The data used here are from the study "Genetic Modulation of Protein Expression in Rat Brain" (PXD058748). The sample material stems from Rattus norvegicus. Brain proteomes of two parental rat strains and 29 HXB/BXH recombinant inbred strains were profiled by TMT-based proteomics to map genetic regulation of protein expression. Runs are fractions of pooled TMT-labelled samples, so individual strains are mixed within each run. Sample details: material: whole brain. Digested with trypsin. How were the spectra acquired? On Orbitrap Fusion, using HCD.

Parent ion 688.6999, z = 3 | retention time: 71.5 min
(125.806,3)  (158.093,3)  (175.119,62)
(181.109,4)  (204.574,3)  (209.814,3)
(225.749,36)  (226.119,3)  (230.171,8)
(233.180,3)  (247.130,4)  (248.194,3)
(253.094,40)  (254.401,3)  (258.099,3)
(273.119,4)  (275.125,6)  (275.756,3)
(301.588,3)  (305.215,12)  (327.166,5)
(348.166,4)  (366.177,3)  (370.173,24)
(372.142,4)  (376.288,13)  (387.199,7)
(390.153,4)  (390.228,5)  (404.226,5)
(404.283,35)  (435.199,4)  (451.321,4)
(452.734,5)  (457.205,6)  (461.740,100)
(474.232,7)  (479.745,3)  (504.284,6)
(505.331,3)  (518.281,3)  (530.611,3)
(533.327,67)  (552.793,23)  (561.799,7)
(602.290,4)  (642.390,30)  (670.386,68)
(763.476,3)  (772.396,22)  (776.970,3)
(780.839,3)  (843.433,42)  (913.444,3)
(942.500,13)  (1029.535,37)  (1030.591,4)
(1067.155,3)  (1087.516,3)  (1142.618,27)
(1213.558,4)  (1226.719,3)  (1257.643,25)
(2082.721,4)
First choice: (+304.21)-VEHHDLSVAGLQSPDR
Certainty: 99%
Mods: a TMTpro tag on the N-terminus | Formula: C82[13C]7H143N25[15N]2O29 | Calculated mass: 2063.0721 Da | Mass error: +2.8 ppm | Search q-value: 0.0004 | Protein's organism: Rattus norvegicus | Precursor neutral mass: 2063.078 Da | Stretches of unproven order: G10-L11, P14-D15
Assignments: 158.093 y1-NH3, 175.119 y1, 247.130 internal HH-CO, 253.094 internal HD, 273.119 y2-NH3, 275.125 internal HH, 305.215 cleaved tag, 366.177 internal HDL, 370.173 y3-NH3, 376.288 a1, 387.199 y3, 390.153 internal HHD, 404.226 b4²⁺, 404.283 b1, 452.734 b5-H2O²⁺, 457.205 y4-NH3, 461.740 b5²⁺, 474.232 y4, 505.331 a2, 518.281 b6²⁺, 533.327 b2, 552.793 b7-H2O²⁺, 561.799 b7²⁺, 602.290 y5, 642.390 a3, 670.386 b3, 772.396 y7, 843.433 y8, 942.500 y9, 1029.535 y10, 1142.618 y11, 1257.643 y12